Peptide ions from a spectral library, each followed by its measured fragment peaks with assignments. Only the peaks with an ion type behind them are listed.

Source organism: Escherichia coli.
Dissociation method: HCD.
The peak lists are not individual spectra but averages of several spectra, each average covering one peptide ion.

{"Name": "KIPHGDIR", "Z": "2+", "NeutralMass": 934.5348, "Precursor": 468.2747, "peak_list": [[70.0659, 424, "P immonium"], [84.0814, 583, "K-NH3 immonium"], [86.0970, 363, "L/I immonium"], [101.1077, 92, "a1"], [110.0716, 787, "H immonium"], [112.0872, 55, "R-NH3 immonium"], [158.0925, 61, "y1-NH3"], [175.1190, 395, "y1"], [207.1242, 56, "int(PH-CO)"], [214.1914, 45, "a2"], [224.1760, 71, "b2-H2O"], [235.1190, 240, "int(PH)"], [242.1862, 92, "b2"], [288.2030, 999, "y2"], [299.1588, 426, "y5++"], [310.1144, 78, "int(HGD)"], [338.6798, 201, "y6-H2O++"], [347.6852, 627, "y6++"], [407.1668, 220, "int(PHGD)"], [460.2521, 210, "y4"], [597.3102, 159, "y5"], [648.3455, 36, "b6"], [694.3631, 805, "y6"]]}
Conf.: firm, 99%

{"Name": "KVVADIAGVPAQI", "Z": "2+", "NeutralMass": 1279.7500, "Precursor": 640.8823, "peak_list": [[132.1017, 73, "y1"], [242.1505, 627, "y2-H2O"], [243.1334, 583, "y2-NH3"], [260.1614, 415, "y2"], [297.1559, 999, "int(PAQ)"], [327.2385, 66, "b3"], [411.2242, 296, "y4-NH3"], [428.2532, 781, "y4"], [513.2972, 97, "b5"], [697.4268, 75, "b7"], [754.4498, 316, "b8"], [825.5128, 119, "a9"], [853.5151, 775, "b9"], [1021.6044, 85, "b11"]]}
Conf.: firm, 99%

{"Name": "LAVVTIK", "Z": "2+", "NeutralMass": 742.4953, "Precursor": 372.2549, "peak_list": [[72.0813, 152, "V immonium"], [84.0812, 75, "K-NH3 immonium"], [86.0969, 999, "L/I immonium"], [129.1023, 143, "y1-H2O"], [130.0864, 56, "y1-NH3"], [143.1180, 37, "int(AV-CO)"], [147.1128, 151, "y1"], [157.1335, 373, "a2"], [171.1129, 47, "int(AV)"], [171.1492, 33, "int(VV-CO)"], [173.1286, 20, "int(VT-CO)"], [183.1127, 21, "int(VT-H2O)"], [185.1285, 219, "b2"], [187.1441, 36, "int(TI-CO)"], [197.1285, 15, "int(TI-H2O)"], [199.1442, 36, "int(VV)"], [201.1234, 65, "int(VT)"], [215.1389, 28, "int(TI)"], [260.1970, 82, "y2"], [270.1812, 23, "int(AVV)"], [282.1812, 45, "int(VVT-H2O)"], [300.1919, 57, "int(VVT)"], [361.2452, 118, "y3"], [460.3137, 88, "y4"], [466.3021, 26, "b5-H2O"], [559.3822, 211, "y5"], [630.4201, 178, "y6"]]}
Conf.: firm, 99%

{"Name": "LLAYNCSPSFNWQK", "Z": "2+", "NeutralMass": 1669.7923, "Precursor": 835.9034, "peak_list": [[120.0809, 293, "F immonium"], [129.1024, 417, "y1-H2O"], [130.0864, 96, "y1-NH3"], [136.0758, 886, "Y immonium"], [147.1126, 156, "y1"], [157.1335, 64, "int(LA-CO)"], [159.0916, 166, "W immonium"], [185.1283, 147, "int(LA)"], [199.1807, 944, "a2"], [218.0596, 84, "int(NC)"], [227.1755, 999, "b2"], [257.1620, 74, "y2-H2O"], [258.1450, 129, "y2-NH3"], [275.1717, 91, "y2"], [278.1139, 127, "int(YN)"], [298.2123, 332, "b3"], [446.2031, 122, "int(PSFN)"], [461.2508, 138, "y3"], [575.2934, 187, "y4"], [632.2825, 78, "int(PSFNW)"], [722.3639, 80, "y5"], [809.3943, 75, "y6"], [889.4224, 78, "y7-NH3"], [906.4475, 455, "y7"], [993.4808, 182, "y8"], [1373.5938, 128, "y11"], [1444.6344, 126, "y12"]]}
Conf.: firm, 99%